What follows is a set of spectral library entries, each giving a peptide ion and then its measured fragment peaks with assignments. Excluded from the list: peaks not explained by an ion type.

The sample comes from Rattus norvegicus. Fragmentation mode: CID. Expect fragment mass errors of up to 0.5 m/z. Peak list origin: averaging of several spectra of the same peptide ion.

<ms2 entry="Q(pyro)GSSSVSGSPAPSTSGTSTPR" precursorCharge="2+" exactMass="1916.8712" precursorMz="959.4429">
<MZ>272.30 373.30 460.30 511.10 529.10 598.20 616.20 618.30 655.20 673.20 705.40 706.40 742.20 744.80 760.20 761.30 806.40 910.30 928.30 929.40 972.40 990.50 991.50 1061.50 1140.50 1158.60 1159.60 1245.60 1246.60 1284.60 1302.60 1303.50 1371.60 1389.60 1390.60 1458.50 1459.50 1545.50 1546.40 1646.60 1647.50</MZ>
<y>6 11 8 17 6 3 12 10 3 3 11 3 15 4 37 8 9 29 65 15 5 100 29 8 7 63 21 12 5 6 15 5 11 29 14 6 3 9 5 8 6</y>
<ion>"y2" "y3" "y4" "b6-H2O" "b6" "b7-H2O" "b7" "y6" "b8-H2O" "b8" "y7" "y7+i" "b9-H2O" "y16²⁺" "b9" "b9+i" "y8" "b11-H2O" "b11" "b11+i" "y10-H2O" "y10" "y10+i" "y11" "y12-H2O" "y12" "y12+i" "y13" "y13+i" "y14-H2O" "y14" "y14+i" "y15-H2O" "y15" "y15+i" "b17" "b17+i" "b18" "b18+i" "b19" "b19+i"</ion>
</ms2>
Reliability: secure, 99%

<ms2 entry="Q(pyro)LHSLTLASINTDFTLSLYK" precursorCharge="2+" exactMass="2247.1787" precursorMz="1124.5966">
<MZ>431.30 449.30 544.30 562.30 663.40 758.40 776.50 829.50 847.40 848.40 916.50 934.60 986.40 1012.70 1029.50 1030.40 1087.60 1088.70 1161.60 1183.60 1201.50 1202.60 1314.70 1315.80 1377.60 1378.70 1401.70 1402.70 1472.70 1473.70 1585.80 1586.90 1686.70 1687.80 1720.80</MZ>
<y>11 12 21 19 14 58 16 13 80 19 31 14 12 13 47 21 24 18 12 12 80 37 37 15 16 10 100 59 80 41 30 17 36 18 10</y>
<ion>"b4-H2O" "b4" "b5-H2O" "b5" "b6" "b7-H2O" "b7" "b8-H2O" "b8" "b8+i" "b9-H2O" "b9" "y8" "y18²⁺" "b10-H2O" "b10-H2O+i" "y9" "y9+i" "b11" "y10-H2O" "y10" "y10+i" "y11" "y11+i" "b13" "b13+i" "y12" "y12+i" "y13" "y13+i" "y14" "y14+i" "y15" "y15+i" "b16-H2O"</ion>
</ms2>
Reliability: secure, 99%

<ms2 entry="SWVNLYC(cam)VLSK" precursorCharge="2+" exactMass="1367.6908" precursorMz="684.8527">
<MZ>234.20 246.20 256.10 274.10 347.30 373.10 429.20 446.30 487.20 572.20 582.30 583.20 600.20 606.30 676.00 745.20 746.30 751.30 763.20 769.30 882.50 906.30 923.30 996.40 1004.40 1005.40 1022.30 1078.60 1095.50 1117.40 1135.40 1222.40</MZ>
<y>14 10 3 37 12 11 2 8 4 5 11 17 40 37 19 6 9 3 15 100 17 3 5 78 3 5 11 6 69 9 36 12</y>
<ion>"y2" "a2" "b2-H2O" "b2" "y3" "b3" "y4-NH3" "y4" "b4" "a5" "b5-H2O" "b5-NH3" "b5" "y5" "p-H2O²⁺" "b6-H2O" "b6-NH3" "y6-H2O" "b6" "y6" "y7" "b7-NH3" "b7" "y8" "b8-H2O" "b8-NH3" "b8" "y9-NH3" "y9" "b9-H2O" "b9" "b10"</ion>
</ms2>
Reliability: secure, 99%

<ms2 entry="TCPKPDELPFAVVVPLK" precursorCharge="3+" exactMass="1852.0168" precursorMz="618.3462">
<MZ>357.30 456.30 485.50 491.20 541.90 555.40 564.70 600.20 606.60 650.00 654.50 699.50 725.50 749.00 771.40 824.90 854.10 872.50 884.40 885.40 969.60</MZ>
<y>17 43 100 13 10 29 19 85 17 34 30 69 17 30 10 19 12 7 51 11 12</y>
<ion>"y3" "y4" "y9²⁺" "b9²⁺" "y10²⁺" "y5" "b10²⁺" "b11²⁺" "y11²⁺" "b12²⁺" "y6" "b13²⁺" "y7" "b14²⁺" "b7" "y15²⁺" "b16²⁺" "y8" "b8" "b8+i" "y9"</ion>
</ms2>
Reliability: secure, 99%